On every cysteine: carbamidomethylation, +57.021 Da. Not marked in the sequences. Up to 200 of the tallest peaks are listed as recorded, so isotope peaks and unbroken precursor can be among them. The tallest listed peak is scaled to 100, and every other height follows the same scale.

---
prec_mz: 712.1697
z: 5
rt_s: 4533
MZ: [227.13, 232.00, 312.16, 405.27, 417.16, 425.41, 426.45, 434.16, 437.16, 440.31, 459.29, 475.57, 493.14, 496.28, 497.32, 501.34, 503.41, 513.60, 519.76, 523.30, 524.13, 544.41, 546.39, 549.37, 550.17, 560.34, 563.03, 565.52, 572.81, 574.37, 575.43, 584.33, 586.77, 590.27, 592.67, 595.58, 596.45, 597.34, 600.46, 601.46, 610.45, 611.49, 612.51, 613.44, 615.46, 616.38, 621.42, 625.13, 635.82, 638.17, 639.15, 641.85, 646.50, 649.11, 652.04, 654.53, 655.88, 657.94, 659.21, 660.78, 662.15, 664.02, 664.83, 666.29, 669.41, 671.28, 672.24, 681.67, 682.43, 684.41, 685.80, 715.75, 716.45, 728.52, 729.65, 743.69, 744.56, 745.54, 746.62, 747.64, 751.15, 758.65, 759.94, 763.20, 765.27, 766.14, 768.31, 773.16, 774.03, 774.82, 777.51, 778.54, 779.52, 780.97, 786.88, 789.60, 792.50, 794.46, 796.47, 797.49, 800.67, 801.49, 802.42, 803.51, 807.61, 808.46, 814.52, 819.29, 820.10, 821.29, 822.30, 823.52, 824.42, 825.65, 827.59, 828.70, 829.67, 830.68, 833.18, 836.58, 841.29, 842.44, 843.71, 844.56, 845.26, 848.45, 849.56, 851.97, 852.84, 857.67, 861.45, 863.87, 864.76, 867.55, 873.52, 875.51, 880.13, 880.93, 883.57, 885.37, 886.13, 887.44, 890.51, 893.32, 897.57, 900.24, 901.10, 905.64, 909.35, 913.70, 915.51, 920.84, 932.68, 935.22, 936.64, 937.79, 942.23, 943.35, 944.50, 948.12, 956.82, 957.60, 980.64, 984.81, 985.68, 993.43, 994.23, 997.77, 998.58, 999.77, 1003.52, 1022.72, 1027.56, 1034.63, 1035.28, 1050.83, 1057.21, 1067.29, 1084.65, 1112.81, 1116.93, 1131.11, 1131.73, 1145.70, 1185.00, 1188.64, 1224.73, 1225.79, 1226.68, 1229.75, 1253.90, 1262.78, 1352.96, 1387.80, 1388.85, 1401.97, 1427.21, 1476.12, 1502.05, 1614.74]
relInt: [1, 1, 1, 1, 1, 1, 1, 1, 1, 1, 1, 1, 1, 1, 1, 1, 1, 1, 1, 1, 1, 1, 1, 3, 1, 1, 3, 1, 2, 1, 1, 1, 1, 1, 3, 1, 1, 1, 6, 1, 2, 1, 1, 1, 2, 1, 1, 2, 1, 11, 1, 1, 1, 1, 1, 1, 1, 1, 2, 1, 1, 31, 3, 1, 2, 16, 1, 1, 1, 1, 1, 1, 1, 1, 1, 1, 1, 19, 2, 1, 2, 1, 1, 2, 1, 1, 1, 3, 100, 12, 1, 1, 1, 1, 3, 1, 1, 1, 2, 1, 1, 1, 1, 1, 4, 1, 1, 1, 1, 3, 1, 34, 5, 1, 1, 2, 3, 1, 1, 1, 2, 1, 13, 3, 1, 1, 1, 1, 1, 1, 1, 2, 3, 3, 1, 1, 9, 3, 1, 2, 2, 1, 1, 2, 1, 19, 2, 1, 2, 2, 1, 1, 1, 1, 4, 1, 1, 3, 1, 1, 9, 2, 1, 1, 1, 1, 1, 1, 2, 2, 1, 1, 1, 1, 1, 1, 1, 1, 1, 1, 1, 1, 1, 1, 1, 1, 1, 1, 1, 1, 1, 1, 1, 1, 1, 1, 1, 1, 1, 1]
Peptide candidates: {"GKPVDLWACGVILYILLVGYPPFWDEDQHR": "90%"}
Molecular formula: C169H246N40O43S | Theoretical neutral mass: 3555.8013 Da | Precursor mass error: +3.0 ppm | Matched intensity: 51% | Neutral mass: 3555.812 Da
Fragment assignments:
y10^2+: 664.02
y11^2+: 745.54
y12^2+: 774.03
y13^2+: 823.52
y14^2+: 880.13
y15^2+: 936.64
b8: 867.55
b14^2+: 786.88
b15^2+: 843.71
b16^2+: 900.24
b17^2+: 956.82

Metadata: The study covers Mus musculus and Rattus norvegicus. Sample details: material: brain membrane fraction; treatment: control IgG affinity purification; method: Orbitrap Elite, CID top10. Digested with trypsin. Note that fragmentation was by CID. Expect fragment mass errors of up to 0.5 m/z.